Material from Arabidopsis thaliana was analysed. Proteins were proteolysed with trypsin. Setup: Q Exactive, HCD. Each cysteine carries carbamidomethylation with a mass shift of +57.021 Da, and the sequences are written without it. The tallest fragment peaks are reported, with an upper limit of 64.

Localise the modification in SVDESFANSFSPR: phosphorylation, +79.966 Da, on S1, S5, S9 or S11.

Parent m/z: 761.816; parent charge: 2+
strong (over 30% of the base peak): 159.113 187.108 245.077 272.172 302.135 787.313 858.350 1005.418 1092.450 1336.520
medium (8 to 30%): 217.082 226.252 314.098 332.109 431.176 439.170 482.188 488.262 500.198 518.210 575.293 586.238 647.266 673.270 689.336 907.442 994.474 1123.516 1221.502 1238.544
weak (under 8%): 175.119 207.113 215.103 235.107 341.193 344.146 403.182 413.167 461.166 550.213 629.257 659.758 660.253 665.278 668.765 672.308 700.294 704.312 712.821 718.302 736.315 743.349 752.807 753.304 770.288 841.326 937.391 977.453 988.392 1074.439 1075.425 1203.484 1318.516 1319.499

The site turns out to be S11: SVDESFANSFS[Phospho]PR. S11 accounts for y3 at 439.170, y4 at 586.238 and b9 at 937.391, which S9 cannot do. There is a fit between y6 at 787.313, y7 at 858.350 and y8 at 1005.418 and S11, and none between y6 at 787.313, y7 at 858.350 and y8 at 1005.418 and S5. The ion evidence from b2 at 187.108, y7 at 858.350 and y9 at 1092.450 matches a modified S11 and not a modification on S1.

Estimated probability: 99%
What each peak is: y1 +R (175.119), y2 +P (272.172), y3 +S[Phospho] (439.170), y4 +F (586.238), y5 +S (673.270), y6 +N (787.313), y7 +A (858.350), y8 +F (1005.418), y9 +S (1092.450), y10 +E (1221.502), y11 +D (1336.520), y11(2+) (668.765), y12(2+) +V (718.302), b2 +SV (187.108), b3 +D (302.135), b4 +E (431.176), b5 +S (518.210), b6 +F (665.278), b7 +A (736.315), b9 +NS (937.391), y3-H3PO4 (341.193), y4-H3PO4 (488.262), y5-H3PO4 (575.293), y6-H3PO4 (689.336), y6-NH3 (770.288), y7-NH3 (841.326), y8-H3PO4 (907.442), y8-NH3 (988.392), y9-H3PO4 (994.474), y9-H2O (1074.439), y9-NH3 (1075.425), y10-H3PO4 (1123.516), y10-H2O (1203.484), y11-H3PO4 (1238.544), y11-H2O (1318.516), y11-NH3 (1319.499), y11-H2O(2+) (659.758), y11-NH3(2+) (660.253), b4-H2O (413.167), b5-H2O (500.198), b6-H2O (647.266), a2 (159.113), a4 (403.182), p-H3PO4(2+) (712.821), p-H2O(2+) (752.807), p-NH3(2+) (753.304), internal SF-CO (207.113), internal VD (215.103), internal ES (217.082), internal SF (235.107), internal DE (245.077), internal DES-H2O (314.098), internal DES (332.109), internal VDE (344.146)